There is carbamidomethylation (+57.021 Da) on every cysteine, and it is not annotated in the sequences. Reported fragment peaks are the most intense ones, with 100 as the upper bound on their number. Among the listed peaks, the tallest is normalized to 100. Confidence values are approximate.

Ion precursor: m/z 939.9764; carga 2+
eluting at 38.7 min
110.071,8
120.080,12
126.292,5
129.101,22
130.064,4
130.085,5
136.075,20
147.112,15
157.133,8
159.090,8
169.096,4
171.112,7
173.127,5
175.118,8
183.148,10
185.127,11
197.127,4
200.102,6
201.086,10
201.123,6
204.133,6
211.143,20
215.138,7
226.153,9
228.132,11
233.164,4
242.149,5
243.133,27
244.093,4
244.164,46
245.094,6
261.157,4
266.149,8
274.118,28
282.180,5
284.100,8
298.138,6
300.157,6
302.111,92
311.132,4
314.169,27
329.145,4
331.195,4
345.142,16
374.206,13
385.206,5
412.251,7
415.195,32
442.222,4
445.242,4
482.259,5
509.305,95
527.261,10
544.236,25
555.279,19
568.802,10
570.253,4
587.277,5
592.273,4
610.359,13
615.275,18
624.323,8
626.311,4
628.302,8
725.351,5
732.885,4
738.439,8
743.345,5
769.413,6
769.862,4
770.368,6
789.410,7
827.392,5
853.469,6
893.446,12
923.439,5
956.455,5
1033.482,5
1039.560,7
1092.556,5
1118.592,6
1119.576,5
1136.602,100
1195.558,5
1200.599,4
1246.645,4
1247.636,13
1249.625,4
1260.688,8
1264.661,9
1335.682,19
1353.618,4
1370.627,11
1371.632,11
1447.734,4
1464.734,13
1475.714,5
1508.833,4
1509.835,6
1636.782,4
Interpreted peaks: 1136.60 (y10) | 509.31 (y5) | 302.11 (b2) | 244.16 (y2) | 415.20 (b3) | 274.12 (a2) | 314.17 (LEA internal) | 243.13 (LE internal) | 544.24 (b4) | 129.10 (y1-H2O) | 1335.68 (y12) | 615.28 (b5) | 147.11 (y1) | 1247.64 (y11-NH3) | 610.36 (y6) | 1464.73 (y13) | 1371.63 (b11 iso1) | 1370.63 (b11) | 527.26 (PWDK internal) | 201.09 (EA internal) | 568.80 (y10++) | 1264.66 (y11) | 226.15 (y2-H2O) | 284.10 (b2-H2O) | 628.30 (PWDKT internal) | 738.44 (y7) | 624.32 (y11-NH3++) | 266.15 (PPA internal) | 159.09 (Imm-W) | 1039.56 (y9) | 412.25 (y4) | 215.14 (LE-CO internal) | 789.41 (y14++) | 853.47 (y8) | 200.10 (AQ internal) | 1118.59 (y10-H2O) | 587.28 (a5) | 725.35 (b12-H2O++) | 1119.58 (y10-NH3) | 130.09 (y1-NH3) | 743.35 (b6) | 169.10 (PA internal) | 732.89 (y13++) | 311.13 (EAQ-H2O internal) | 329.15 (EAQ internal) | 1447.73 (y13-NH3) | 1353.62 (b11-NH3) | 1246.65 (y11-H2O)
Match: DWLEAQPWDKTPPAPK
Confidence: 0.99
Chemical formula: C88H127N21O25
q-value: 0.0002
Measured neutral mass: 1877.938 Da
Order not fixed by the main ion series: D1-W2, P13-A14

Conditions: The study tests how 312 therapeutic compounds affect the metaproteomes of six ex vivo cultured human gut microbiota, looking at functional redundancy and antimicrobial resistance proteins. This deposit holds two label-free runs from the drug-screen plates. Protein cleavage by trypsin. Recorded with HCD fragmentation (instrument: Orbitrap Exploris 480).